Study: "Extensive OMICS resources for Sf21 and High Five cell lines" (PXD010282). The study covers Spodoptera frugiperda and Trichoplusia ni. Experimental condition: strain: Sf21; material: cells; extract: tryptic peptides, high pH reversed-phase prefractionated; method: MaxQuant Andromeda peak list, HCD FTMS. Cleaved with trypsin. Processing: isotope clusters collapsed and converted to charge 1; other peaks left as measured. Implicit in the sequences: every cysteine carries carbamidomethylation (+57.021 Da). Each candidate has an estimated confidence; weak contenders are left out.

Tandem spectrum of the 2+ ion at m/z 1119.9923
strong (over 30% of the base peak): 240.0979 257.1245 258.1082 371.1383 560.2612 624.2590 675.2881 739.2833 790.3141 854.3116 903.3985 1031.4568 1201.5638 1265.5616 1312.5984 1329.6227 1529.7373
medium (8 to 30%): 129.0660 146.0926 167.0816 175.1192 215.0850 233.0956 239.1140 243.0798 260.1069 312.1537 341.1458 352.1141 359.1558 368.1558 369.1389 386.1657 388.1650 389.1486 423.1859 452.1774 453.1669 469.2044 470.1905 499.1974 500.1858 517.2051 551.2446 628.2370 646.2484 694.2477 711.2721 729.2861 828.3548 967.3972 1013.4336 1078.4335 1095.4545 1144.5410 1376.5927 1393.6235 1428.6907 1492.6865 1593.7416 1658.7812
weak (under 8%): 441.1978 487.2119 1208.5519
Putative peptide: EMQQETVQGLQIDDGGGM[Oxidation]MR [50%]; alternatively EMQQETVQGLQIDDGGGMM[Oxidation]R [50%]
Too few site-determining ions to place the modification firmly.
Annotated peaks, assuming the first: 1201.56 -> y12-CH4SO, 560.26 -> y6-CH4SO, 371.14 -> b3-H2O, 624.26 -> y6, 1329.62 -> y13-CH4SO, 1265.56 -> y12, 675.29 -> y7-CH4SO, 1031.46 -> b9, 240.10 -> int(QE-H2O), 790.31 -> y8-CH4SO, 257.12 -> int(QQ), 1529.74 -> y15-CH4SO, 258.11 -> int(QE), 903.40 -> y9-CH4SO, 854.31 -> y8, 739.28 -> y7, 1013.43 -> b9-H2O, 1393.62 -> y13, 1095.45 -> y10, 243.08 -> b2-H2O, 1376.59 -> y13-NH3, 341.15 -> int(QET-H2O), 1428.69 -> y14-CH4SO, 967.40 -> y9, 628.24 -> b5-H2O, 175.12 -> y1, 389.15 -> b3, 260.11 -> int(MQ), 499.20 -> b4-H2O, 729.29 -> b6-H2O, 388.17 -> int(MQQ), 517.21 -> b4, 1144.54 -> b10, 1658.78 -> y16-CH4SO, 359.16 -> int(QET), 828.35 -> b7-H2O, 1492.69 -> y14, 1593.74 -> y15, 646.25 -> b5, 1078.43 -> y10-NH3, 386.17 -> int(QQE), 233.10 -> a2, 500.19 -> b4-NH3, 368.16 -> int(QQE-H2O), 487.21 -> int(QQET), 1208.55 -> y11